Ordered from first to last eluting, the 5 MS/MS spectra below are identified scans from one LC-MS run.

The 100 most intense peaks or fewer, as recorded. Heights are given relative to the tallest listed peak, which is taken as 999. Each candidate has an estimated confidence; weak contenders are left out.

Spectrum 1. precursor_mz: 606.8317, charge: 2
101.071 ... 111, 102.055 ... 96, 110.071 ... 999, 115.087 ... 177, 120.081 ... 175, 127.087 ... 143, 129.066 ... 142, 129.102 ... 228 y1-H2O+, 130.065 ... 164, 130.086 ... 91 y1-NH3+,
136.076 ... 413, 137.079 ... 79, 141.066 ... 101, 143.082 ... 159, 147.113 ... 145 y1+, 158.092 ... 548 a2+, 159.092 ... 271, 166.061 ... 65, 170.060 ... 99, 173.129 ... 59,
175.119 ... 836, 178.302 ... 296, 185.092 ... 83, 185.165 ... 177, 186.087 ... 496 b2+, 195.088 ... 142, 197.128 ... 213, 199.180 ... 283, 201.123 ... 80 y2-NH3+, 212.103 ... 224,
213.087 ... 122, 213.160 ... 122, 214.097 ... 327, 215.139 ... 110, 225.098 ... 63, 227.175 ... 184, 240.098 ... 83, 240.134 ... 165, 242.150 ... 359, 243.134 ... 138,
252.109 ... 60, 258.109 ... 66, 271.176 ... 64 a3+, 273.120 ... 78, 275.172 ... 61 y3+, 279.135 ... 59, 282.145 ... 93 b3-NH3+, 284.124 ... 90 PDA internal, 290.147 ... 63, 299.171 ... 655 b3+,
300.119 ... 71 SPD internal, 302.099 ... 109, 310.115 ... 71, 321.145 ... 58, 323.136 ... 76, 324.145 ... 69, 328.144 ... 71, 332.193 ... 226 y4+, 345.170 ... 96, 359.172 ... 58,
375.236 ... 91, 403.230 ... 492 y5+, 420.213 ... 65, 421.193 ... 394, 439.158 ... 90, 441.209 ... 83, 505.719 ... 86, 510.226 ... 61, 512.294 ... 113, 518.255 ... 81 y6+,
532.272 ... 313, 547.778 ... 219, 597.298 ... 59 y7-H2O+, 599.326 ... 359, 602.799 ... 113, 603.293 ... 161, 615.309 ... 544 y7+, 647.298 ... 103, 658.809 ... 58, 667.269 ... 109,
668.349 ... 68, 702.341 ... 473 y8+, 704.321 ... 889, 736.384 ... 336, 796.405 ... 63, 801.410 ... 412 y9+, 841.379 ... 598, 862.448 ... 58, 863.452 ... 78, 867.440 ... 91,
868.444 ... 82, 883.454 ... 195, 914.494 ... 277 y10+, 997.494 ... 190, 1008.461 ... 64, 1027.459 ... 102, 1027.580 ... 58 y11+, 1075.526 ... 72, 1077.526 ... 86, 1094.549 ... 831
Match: NAIIVSPDAGGAK (firm)
Formula: C52H89N15O18
Precursor neutral mass: 1211.649 Da

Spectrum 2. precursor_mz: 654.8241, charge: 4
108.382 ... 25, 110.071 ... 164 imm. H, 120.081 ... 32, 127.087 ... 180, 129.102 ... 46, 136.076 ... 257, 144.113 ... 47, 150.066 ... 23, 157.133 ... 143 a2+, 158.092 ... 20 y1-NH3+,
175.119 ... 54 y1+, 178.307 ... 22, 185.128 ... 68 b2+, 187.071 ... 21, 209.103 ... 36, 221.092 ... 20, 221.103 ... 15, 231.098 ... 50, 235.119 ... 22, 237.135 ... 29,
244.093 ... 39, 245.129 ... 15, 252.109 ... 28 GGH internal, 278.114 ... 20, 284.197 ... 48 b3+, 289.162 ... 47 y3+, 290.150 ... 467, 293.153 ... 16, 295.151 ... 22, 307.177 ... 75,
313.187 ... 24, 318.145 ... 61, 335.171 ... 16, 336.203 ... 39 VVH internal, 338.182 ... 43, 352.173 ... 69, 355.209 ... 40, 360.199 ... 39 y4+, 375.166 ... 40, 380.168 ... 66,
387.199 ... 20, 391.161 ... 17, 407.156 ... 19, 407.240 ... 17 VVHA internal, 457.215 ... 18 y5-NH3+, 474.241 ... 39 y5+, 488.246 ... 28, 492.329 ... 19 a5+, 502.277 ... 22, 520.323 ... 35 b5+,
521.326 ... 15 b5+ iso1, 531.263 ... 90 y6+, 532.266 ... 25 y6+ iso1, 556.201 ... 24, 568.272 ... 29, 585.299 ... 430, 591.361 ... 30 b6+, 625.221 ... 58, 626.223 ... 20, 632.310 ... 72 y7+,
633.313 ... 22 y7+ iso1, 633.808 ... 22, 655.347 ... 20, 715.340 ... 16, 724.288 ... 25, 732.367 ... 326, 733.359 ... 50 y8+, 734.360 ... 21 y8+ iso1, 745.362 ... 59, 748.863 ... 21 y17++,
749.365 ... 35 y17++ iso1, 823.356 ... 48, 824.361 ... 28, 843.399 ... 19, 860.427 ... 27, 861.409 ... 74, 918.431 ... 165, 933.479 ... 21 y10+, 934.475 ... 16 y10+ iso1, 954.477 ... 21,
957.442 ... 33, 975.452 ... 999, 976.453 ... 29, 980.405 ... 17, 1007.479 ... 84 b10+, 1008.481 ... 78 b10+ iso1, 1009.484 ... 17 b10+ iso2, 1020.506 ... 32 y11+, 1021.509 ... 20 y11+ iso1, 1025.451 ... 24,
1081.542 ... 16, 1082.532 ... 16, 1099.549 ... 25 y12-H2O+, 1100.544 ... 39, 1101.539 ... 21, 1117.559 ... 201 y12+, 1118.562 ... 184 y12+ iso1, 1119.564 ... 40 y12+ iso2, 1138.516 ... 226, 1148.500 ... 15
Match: AIVVHAGEDDLGAGGHPSSLTTGNAGGR (firm)
Formula: C108H174N36O40
Precursor neutral mass: 2615.267 Da

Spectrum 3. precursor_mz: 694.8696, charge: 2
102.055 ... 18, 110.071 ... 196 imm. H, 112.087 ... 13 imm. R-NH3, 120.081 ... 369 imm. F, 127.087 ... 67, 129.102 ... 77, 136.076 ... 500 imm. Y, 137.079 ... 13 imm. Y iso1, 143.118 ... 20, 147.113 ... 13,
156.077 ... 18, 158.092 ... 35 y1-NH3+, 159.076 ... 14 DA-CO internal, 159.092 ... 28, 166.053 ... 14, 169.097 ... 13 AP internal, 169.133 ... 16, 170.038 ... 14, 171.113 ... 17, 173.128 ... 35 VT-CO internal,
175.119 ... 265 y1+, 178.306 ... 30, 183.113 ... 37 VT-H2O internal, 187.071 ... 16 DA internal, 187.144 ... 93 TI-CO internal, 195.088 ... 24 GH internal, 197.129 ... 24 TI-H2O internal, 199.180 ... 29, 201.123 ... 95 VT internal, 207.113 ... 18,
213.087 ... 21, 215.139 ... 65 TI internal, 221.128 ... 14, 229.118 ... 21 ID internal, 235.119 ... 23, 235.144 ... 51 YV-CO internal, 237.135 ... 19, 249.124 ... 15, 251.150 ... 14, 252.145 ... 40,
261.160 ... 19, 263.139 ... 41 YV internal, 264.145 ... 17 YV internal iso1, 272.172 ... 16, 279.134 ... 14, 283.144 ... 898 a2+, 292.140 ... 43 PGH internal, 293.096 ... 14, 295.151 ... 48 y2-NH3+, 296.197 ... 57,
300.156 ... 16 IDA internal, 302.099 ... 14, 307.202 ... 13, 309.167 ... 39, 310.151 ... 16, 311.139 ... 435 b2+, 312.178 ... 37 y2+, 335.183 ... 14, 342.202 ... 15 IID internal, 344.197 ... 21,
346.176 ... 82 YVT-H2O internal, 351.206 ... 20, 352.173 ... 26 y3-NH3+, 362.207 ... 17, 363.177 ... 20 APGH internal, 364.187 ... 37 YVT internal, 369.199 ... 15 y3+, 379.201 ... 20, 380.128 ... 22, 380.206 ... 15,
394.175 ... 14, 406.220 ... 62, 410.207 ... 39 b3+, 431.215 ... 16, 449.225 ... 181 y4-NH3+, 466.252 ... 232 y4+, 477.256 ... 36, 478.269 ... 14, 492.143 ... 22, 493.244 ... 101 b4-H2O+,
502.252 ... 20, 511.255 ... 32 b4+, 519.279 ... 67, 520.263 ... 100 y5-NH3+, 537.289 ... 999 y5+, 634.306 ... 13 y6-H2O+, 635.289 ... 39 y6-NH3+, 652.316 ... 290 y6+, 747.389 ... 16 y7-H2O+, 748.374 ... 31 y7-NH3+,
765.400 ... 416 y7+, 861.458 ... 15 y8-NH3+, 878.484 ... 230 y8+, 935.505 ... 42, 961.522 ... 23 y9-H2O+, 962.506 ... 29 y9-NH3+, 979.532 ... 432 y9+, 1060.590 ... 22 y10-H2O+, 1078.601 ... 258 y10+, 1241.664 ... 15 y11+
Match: FYVTIIDAPGHR (firm)
Formula: C65H97N17O17
Precursor neutral mass: 1387.725 Da

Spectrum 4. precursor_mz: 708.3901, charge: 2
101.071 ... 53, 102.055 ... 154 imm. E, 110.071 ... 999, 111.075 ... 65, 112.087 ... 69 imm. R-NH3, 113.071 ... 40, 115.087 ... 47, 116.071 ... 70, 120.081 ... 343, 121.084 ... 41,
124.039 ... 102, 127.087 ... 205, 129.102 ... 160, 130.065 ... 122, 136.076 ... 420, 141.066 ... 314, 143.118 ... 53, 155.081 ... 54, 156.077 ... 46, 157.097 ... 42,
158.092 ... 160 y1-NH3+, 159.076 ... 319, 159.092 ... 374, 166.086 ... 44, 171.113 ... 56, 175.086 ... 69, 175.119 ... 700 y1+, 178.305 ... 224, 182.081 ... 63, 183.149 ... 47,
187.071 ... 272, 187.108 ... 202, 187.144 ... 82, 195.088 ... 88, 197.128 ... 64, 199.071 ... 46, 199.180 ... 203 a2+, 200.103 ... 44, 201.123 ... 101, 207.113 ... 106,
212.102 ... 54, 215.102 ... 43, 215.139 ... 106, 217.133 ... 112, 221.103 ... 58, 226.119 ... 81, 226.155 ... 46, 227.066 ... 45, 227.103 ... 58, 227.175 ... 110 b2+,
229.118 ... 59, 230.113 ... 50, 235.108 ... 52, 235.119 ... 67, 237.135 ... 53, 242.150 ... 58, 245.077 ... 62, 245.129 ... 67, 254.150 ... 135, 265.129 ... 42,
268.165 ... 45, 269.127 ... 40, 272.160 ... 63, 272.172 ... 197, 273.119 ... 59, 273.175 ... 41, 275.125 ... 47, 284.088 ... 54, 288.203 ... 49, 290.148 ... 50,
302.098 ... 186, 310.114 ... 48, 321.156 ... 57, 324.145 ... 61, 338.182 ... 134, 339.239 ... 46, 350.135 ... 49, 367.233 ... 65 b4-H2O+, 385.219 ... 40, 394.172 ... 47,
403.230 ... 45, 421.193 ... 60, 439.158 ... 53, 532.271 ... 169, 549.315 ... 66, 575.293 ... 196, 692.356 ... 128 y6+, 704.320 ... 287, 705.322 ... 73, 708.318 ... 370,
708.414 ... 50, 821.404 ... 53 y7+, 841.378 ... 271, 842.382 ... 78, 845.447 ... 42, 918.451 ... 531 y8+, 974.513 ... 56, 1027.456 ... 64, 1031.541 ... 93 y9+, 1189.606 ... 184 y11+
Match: ILGTLPESTSLER (good)
Formula: C61H106N16O22
Precursor neutral mass: 1414.766 Da

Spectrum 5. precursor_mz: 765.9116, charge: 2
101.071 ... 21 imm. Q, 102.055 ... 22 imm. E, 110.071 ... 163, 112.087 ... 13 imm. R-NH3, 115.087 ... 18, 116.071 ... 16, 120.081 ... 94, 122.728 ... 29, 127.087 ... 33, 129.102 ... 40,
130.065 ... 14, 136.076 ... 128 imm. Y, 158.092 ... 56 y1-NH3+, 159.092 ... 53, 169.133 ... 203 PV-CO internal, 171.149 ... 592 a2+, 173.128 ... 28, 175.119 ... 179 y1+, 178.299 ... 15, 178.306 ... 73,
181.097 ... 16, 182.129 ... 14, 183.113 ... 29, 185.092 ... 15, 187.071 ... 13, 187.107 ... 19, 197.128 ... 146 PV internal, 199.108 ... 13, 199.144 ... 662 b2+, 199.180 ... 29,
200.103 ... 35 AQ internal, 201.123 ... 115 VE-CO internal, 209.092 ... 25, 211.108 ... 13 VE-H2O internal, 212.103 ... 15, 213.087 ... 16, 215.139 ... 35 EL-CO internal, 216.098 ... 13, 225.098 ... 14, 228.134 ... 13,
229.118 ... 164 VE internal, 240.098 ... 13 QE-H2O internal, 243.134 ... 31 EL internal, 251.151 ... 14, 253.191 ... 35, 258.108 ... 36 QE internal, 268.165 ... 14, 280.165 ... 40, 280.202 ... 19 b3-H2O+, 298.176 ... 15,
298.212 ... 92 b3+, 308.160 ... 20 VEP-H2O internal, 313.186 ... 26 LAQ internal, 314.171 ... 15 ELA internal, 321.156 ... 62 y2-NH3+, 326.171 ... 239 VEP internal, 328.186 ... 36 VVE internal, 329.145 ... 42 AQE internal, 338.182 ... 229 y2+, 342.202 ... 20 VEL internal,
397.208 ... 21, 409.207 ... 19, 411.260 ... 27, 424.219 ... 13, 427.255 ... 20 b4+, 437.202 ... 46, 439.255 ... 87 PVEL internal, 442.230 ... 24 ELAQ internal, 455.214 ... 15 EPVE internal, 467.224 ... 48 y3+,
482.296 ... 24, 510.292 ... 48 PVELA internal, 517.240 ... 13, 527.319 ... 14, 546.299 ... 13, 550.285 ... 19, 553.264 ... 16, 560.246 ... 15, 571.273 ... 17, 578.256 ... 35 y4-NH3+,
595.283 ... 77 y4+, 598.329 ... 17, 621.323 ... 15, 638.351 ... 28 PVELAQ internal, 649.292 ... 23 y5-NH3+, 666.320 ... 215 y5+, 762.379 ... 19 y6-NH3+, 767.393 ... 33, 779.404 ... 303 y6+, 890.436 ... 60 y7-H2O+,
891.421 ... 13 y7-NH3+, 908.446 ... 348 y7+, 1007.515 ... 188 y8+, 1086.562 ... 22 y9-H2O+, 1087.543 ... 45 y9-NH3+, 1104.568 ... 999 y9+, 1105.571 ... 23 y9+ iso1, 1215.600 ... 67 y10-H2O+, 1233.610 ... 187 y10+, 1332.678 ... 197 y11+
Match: VVVEPVELAQEYR (firm)
Formula: C69H111N17O22
Precursor neutral mass: 1529.809 Da

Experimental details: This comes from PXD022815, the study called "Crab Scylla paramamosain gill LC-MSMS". The sample material stems from Scylla paramamosain. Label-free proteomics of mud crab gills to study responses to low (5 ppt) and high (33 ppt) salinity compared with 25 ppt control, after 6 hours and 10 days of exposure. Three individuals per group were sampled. Proteolysis: trypsin. Mass spectrometer Orbitrap Fusion Lumos, fragmentation HCD.